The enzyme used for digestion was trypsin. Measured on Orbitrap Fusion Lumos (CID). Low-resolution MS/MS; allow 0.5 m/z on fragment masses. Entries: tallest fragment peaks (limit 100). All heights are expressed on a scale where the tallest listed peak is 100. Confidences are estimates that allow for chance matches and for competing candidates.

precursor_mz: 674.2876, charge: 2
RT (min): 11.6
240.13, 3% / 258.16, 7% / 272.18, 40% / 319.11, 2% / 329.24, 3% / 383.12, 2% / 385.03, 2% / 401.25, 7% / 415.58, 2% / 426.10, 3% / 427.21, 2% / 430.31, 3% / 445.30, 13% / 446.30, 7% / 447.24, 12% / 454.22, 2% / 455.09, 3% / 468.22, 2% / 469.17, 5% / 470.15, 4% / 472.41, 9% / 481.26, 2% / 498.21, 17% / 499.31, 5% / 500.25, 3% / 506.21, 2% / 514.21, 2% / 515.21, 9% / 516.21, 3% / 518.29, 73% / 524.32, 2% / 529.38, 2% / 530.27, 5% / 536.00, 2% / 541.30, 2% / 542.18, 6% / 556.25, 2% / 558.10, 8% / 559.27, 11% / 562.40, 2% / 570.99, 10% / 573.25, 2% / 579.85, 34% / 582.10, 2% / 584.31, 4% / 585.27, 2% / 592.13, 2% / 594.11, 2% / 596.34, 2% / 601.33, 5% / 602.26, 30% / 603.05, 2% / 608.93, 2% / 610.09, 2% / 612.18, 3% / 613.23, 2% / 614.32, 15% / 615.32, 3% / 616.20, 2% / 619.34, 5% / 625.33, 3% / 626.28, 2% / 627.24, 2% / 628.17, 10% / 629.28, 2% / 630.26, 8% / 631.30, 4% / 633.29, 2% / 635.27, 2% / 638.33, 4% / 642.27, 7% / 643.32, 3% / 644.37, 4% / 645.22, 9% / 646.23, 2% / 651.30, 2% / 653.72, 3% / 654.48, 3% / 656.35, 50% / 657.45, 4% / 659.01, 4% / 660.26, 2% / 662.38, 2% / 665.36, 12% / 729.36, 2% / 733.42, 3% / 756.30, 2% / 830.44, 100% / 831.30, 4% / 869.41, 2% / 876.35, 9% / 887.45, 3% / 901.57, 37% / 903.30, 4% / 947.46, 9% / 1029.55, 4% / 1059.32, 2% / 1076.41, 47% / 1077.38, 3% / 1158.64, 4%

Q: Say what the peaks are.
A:
mz,ion
272.18,y2+
319.11,b2+
401.25,y3+
447.24,b3+
472.41,y4+
515.21,y9++
518.29,b4+
570.99,y10-H2O++
579.85,y10++
601.33,y5-H2O+
602.26,y5-NH3+
615.32,b5+
619.34,y5+
665.36,precursor-H2O++
729.36,b6+
733.42,y6+
830.44,y7+
831.30,y7+ iso1
876.35,b7+
901.57,y8+
947.46,b8+
1029.55,y9+
1076.41,b9+
1077.38,b9+ iso1
1158.64,y10+

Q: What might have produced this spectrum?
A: (ac)-M(ox)EQAPNM(ox)AEPR
Match probability: 99%

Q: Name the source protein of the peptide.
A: Cingulin (CGN, Q9P2M7), residues 1 to 11.

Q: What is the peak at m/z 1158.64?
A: m/z 1158.64, ion y10+, the last 10 residues (EQAPNMAEPR), charge 1+.

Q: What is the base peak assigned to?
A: m/z 830.44 corresponds to y7+, i.e. the last 7 residues (PNMAEPR), charge 1+.

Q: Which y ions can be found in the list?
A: y2, y3, y4, y5, y6, y7, y8, y9 and y10.